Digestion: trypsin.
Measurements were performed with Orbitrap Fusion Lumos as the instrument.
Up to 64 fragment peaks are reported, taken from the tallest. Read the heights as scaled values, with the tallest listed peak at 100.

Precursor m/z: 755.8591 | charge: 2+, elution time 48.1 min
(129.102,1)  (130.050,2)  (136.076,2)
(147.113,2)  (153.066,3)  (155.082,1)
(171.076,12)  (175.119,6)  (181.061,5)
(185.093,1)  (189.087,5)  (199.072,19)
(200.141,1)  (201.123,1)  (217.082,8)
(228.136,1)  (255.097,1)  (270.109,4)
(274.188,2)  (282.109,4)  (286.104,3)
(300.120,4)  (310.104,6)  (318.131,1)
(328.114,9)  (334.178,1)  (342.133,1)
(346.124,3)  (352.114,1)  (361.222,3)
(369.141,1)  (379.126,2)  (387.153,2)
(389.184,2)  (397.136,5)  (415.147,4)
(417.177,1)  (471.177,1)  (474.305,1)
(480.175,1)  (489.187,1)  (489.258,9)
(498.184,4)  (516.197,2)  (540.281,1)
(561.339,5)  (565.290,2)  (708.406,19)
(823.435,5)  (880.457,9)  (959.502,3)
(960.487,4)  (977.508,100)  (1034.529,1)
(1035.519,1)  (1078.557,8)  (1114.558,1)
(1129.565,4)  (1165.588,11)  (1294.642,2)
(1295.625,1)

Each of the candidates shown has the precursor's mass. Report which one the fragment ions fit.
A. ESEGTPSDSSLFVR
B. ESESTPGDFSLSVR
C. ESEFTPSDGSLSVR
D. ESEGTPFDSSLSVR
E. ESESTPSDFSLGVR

Select B (ESESTPGDFSLSVR).

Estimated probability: 99%
Assignments: 155.082 [internal PG] | 175.119 [y1] | 189.087 [a2] | 199.072 [b2-18] | 201.123 [internal SL] | 217.082 [b2] | 270.109 [internal PGD] | 274.188 [y2] | 318.131 [a3] | 328.114 [b3-18] | 346.124 [b3] | 361.222 [y3] | 415.147 [b4-18] | 417.177 [internal PGDF] | 474.305 [y4] | 489.258 [y9^2+] | 516.197 [b5-18] | 561.339 [y5] | 708.406 [y6] | 823.435 [y7] | 880.457 [y8] | 959.502 [y9-18] | 960.487 [y9-17] | 977.508 [y9] | 1078.557 [y10] | 1165.588 [y11] | 1294.642 [y12]